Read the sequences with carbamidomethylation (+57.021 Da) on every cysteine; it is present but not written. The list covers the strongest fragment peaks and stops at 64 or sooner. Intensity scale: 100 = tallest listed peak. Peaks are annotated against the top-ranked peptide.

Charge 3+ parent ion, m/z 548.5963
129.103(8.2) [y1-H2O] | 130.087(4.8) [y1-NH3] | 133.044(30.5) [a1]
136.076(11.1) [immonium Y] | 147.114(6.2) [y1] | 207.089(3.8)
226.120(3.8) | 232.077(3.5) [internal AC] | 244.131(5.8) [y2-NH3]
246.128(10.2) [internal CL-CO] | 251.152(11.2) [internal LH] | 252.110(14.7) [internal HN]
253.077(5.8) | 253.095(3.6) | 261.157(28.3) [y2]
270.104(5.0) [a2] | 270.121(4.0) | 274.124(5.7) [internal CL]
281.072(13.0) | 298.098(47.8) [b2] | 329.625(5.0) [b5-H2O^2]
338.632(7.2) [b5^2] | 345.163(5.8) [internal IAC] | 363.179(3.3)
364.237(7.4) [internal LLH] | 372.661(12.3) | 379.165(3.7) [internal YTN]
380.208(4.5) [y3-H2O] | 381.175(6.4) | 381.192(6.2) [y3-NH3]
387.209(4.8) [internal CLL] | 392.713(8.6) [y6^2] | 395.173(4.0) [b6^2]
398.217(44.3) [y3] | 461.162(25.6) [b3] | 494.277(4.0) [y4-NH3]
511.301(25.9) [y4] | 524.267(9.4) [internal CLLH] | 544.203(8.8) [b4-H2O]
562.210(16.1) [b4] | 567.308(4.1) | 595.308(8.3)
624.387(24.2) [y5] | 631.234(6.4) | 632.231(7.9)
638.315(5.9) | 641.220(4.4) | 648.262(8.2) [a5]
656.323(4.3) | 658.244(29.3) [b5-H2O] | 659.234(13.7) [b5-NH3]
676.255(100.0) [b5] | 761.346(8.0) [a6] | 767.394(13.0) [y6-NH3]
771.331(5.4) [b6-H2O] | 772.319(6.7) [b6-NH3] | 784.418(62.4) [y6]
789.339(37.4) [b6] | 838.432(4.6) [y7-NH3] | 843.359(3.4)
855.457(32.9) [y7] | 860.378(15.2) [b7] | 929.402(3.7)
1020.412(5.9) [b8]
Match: CHYTNIACLLHNK, very strong, 99%
PTMs: only the fixed ones
Elemental formula: C70H110N22O20S2
Calculated mass: 1642.7708 Da
Precursor error: -2.3 ppm
Matched intensity: 88%
Cleavages seen: 11 of 12
Protein: Lysosomal aspartic protease (LOC113500335, A0A7E5W890)
Position in protein: 97-109
Taxon: Trichoplusia ni
Observed mass: 1642.767 Da

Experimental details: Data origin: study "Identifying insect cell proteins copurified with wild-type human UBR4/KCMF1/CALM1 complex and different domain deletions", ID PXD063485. The sample under study is from Trichoplusia ni. Experimental condition: strain: High Five cells; material: purified recombinant human UBR4/KCMF1/CALM1 complex with copurified insect proteins; extract: HisTrap affinity and size-exclusion purification. Digested with trypsin. These are HCD spectra acquired on Orbitrap Exploris 480.